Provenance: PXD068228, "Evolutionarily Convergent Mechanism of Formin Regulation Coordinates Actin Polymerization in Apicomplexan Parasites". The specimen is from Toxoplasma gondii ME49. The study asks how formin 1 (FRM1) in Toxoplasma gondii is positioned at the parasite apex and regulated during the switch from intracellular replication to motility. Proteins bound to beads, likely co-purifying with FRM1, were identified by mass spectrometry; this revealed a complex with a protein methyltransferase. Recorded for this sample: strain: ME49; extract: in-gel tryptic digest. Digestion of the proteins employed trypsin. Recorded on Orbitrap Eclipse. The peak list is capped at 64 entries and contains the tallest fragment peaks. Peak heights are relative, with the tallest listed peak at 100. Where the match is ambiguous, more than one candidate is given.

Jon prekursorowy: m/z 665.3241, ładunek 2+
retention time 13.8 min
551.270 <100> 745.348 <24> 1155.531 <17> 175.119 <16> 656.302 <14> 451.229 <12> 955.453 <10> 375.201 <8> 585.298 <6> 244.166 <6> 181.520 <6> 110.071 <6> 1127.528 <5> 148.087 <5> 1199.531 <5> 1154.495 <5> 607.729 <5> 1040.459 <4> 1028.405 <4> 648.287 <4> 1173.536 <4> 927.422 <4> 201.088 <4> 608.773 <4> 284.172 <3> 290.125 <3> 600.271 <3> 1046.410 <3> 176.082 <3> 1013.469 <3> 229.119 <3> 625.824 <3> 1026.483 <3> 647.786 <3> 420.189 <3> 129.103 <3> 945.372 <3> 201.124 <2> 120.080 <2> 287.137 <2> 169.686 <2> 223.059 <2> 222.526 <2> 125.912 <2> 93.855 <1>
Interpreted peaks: y1 +R 175.119; y3 +AE 375.201; y6 +SGE 648.287; y7 +P 745.348; y8++ +R 451.229; y10++ +AE 551.270; y11++ +D 608.773; b2 +LD 229.119; b5 +AER 585.298; b9 955.453; b10 +A 1026.483; b11 +E 1155.531; y2-NH3 287.137; y9-NH3 1013.469; y11-NH3 1199.531; y11-NH3++ 600.271; a2 201.124; a11 1127.528; internal AE 201.088
Call: LDAERPSGEAER
ID confidence: 99%
Other candidates: -
Calculated monoisotopic mass: 1328.6321 Da
Mass error: +1.2 ppm
Backbone bonds with an ion: 8 of 11
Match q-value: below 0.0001
From protein: Rhoptry neck protein RON1 (RON1, A0A125YHF5)
Taxon: Toxoplasma gondii
Residues whose order the peaks leave open: A3-E4, S7-E9